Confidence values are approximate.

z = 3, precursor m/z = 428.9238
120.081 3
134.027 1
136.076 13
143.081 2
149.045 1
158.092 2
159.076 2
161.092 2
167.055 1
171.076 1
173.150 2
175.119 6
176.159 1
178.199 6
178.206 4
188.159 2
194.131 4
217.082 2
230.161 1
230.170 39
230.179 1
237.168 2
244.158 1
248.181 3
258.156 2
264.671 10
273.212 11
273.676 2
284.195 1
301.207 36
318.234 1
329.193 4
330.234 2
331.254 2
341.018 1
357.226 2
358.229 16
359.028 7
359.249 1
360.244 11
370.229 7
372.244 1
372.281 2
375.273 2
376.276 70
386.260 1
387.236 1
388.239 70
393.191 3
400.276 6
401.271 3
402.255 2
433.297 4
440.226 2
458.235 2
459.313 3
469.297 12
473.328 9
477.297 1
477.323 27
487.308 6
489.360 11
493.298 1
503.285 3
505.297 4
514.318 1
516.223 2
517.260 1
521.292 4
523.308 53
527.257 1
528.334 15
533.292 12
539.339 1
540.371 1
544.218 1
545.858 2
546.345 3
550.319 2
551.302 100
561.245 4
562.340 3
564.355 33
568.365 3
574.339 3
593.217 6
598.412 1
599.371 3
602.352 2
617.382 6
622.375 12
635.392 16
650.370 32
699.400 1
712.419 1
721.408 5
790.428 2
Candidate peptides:
- [TMT6plex]-ASYVASTK[TMT6plex]	secure, 99%
Matched intensity: 71%
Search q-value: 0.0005
Neutral mass: 1283.750 Da
Peak annotations: b3 = 551.302, y1 = 376.276, b2 = 388.239, a3 = 523.308, tag ion = 230.170, b1 = 301.207, y3 = 564.355, b4 = 650.370, y2 = 477.323, y4 = 635.392, Y immonium = 136.076, a4 = 622.375, b3-H2O = 533.292, a1 = 273.212, a2 = 360.244, b2-H2O = 370.229, y4-H2O = 617.382, b5 = 721.408, y2-H2O = 459.313, y3-H2O = 546.345, y3-H2O++ = 273.676, internal AS = 159.076, b6-H2O = 790.428, y2-H2O++ = 230.161, y1-NH3 = 359.249

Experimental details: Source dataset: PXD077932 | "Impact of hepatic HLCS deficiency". The sample under study is from Mus musculus. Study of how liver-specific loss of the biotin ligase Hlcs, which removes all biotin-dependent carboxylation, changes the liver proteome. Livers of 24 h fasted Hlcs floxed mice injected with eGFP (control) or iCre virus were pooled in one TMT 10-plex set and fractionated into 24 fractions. Proteolytic enzyme: trypsin. Precursors were fragmented using HCD; instrument: Orbitrap Fusion Lumos.